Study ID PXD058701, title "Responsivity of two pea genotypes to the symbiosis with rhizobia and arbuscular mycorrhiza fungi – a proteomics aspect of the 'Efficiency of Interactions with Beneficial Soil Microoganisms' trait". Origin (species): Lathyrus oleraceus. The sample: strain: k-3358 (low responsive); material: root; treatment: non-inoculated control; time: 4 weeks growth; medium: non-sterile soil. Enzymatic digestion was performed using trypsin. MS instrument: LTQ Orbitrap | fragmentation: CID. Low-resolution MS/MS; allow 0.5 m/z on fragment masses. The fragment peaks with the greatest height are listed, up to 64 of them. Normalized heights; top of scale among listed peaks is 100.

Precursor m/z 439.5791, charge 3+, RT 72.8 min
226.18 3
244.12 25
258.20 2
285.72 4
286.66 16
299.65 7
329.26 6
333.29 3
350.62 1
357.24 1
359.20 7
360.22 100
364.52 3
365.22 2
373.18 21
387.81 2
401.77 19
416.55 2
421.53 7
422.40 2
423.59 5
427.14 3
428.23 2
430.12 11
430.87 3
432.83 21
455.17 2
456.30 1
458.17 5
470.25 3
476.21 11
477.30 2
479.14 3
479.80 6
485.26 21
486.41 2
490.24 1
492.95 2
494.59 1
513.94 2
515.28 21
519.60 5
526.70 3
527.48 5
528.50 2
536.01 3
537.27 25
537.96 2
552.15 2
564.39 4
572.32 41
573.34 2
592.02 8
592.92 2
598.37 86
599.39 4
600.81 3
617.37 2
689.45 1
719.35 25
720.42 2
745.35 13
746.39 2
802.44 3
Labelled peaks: [(244.12, "y2"), (359.20, "y3"), (458.17, "y4"), (515.28, "y5"), (572.32, "y6"), (286.66, "y6(2+)"), (719.35, "y7"), (360.22, "y7(2+)"), (485.26, "b5"), (598.37, "b6"), (299.65, "b6(2+)"), (745.35, "b7"), (373.18, "b7(2+)"), (802.44, "b8"), (401.77, "b8(2+)"), (430.12, "b9(2+)"), (479.80, "b10(2+)"), (537.27, "b11(2+)"), (486.41, "b5+i"), (573.34, "y6+i"), (599.39, "b6+i"), (720.42, "y7+i"), (746.39, "b7+i")]
Assignment: KGGELIFGGVDPK
Conf.: very strong
PTMs: none; Formula: C60H97N15O18; Monoisotopic mass: 1315.7136 Da; Backbone bonds with an ion: 7 of 12; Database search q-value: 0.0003; Species: Pisum sativum; Residues the ladder does not order: K1-L5, P12-K13